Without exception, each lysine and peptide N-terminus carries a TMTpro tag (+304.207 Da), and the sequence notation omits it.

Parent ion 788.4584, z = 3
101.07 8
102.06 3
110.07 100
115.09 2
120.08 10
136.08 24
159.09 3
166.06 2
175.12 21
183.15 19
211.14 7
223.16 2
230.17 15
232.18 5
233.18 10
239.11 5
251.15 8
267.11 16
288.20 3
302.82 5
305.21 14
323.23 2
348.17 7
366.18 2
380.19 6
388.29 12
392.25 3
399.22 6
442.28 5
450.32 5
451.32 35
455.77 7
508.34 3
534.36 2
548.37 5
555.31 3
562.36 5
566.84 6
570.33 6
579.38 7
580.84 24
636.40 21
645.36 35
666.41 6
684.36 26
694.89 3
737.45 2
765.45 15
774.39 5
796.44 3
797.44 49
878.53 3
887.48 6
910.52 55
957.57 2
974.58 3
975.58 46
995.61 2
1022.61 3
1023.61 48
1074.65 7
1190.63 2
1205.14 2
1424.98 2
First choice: SYEILLHEVPIEGQK (prob. 99%)
Elemental formula: C96[13C]14H177N21[15N]4O31 | Theoretical neutral mass: 2362.3393 Da | Cleavages seen: 14 of 14 | Protein match: Krev interaction trapped protein 1 (Krit1, Q6S5J6) | Location: 32-46 | Species: Mus musculus | Measured neutral mass: 2362.353 Da
What each peak is: 101.07 [imm. Q], 102.06 [imm. E], 110.07 [imm. H], 136.08 [imm. Y], 183.15 [int(PI-CO)], 211.14 [int(PI)], 223.16 [int(LH-CO)], 239.11 [int(HE-CO)], 251.15 [int(LH)], 267.11 [int(HE)], 305.21 [intact tag], 348.17 [int(HEV-H2O)], 366.18 [int(HEV)], 380.19 [int(LHE)], 392.25 [b1], 451.32 [y1], 555.31 [b2], 562.36 [y2-NH3], 579.38 [y2], 580.84 [b7++], 636.40 [y3], 645.36 [b8++], 684.36 [b3], 694.89 [b9++], 765.45 [y4], 797.44 [b4], 878.53 [y5], 910.52 [b5], 957.57 [y6-H2O], 975.58 [y6], 995.61 [a6], 1023.61 [b6], 1074.65 [y7]

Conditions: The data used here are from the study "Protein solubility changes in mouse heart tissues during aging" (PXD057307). Sample origin: Mus musculus. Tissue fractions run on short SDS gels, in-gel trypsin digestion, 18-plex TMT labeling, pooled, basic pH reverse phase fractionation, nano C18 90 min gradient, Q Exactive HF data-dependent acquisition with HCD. The sample: material: heart tissue; fraction: 40. Peptides were generated by digestion with trypsin. Fragmentation was carried out by HCD, with Q Exactive HF as the instrument.